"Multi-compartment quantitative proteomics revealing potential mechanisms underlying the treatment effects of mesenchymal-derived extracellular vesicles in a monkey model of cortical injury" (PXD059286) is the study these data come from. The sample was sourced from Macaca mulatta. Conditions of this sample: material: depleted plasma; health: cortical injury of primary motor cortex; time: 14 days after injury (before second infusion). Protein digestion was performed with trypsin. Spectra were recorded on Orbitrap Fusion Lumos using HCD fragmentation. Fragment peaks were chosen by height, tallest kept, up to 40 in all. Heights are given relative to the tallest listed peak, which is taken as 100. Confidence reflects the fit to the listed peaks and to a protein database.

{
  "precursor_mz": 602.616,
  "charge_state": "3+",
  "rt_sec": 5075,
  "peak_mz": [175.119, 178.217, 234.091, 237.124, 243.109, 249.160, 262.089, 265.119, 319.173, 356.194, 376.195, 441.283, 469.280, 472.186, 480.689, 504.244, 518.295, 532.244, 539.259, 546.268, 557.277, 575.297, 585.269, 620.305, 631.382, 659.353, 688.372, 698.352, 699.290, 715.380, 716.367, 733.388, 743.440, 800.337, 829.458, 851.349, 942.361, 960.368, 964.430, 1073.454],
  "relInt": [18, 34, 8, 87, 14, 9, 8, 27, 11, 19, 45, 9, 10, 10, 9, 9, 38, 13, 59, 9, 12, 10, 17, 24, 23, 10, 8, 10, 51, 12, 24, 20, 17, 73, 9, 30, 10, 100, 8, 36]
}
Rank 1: TYLGNALIC[+57.0215]TC[+57.0215]YGGSR (99%)
Modifications: carbamidomethylation on C9 and carbamidomethylation on C11 | Formula: C76H120N22O25S2 | Monoisotopic mass: 1804.8236 Da | Matched intensity: 69% | Bonds covered: 10 of 15 | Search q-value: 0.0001 | Measured neutral mass: 1804.826 Da | Order taken from the database: T1-Y2, L3-A6, G14-S15
Matched peaks: y1 (175.119), a2 (237.124), GNA internal (243.109), b2 (265.119), y3 (319.173), LGNA internal (356.194), y4 (376.195), y8 2+ (480.689), b5-NH3 (532.244), y5 (539.259), b6 (620.305), y6 (699.290), b7-H2O (715.380), b7-NH3 (716.367), b7 (733.388), y7 (800.337), y8-H2O (942.361), y8 (960.368), y9 (1073.454)